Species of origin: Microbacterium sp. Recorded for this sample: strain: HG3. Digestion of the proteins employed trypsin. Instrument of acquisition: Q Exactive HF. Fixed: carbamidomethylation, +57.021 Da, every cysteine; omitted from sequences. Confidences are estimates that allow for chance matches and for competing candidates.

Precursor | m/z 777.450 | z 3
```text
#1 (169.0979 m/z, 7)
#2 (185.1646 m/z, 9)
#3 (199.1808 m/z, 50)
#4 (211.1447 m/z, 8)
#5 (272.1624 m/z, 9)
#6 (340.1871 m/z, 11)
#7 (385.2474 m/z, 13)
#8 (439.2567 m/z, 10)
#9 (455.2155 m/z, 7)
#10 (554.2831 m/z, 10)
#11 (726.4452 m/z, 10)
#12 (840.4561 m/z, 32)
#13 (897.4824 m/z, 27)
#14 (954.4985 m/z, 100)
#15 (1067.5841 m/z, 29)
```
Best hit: LISALLDPIEVVIGGPATELGPR (confidence 90%)
Bond coverage: 6 of 22 | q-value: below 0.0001 | Measured neutral mass: 2329.328 Da | Residues the ladder does not order: L1-A4, L5-D7, P8-V12, P16-R23
Peak annotations:
```text
#1 (169.0979 m/z, 7) (int PA)
#2 (185.1646 m/z, 9) (?)
#3 (199.1808 m/z, 50) (a2)
#4 (211.1447 m/z, 8) (int PI)
#5 (272.1624 m/z, 9) (int ISA)
#6 (340.1871 m/z, 11) (int PIE)
#7 (385.2474 m/z, 13) (b4)
#8 (439.2567 m/z, 10) (int LLDP)
#9 (455.2155 m/z, 7) (int DPIE)
#10 (554.2831 m/z, 10) (y5-NH3)
#11 (726.4452 m/z, 10) (b7)
#12 (840.4561 m/z, 32) (y8)
#13 (897.4824 m/z, 27) (y9)
#14 (954.4985 m/z, 100) (y10)
#15 (1067.5841 m/z, 29) (y11)
```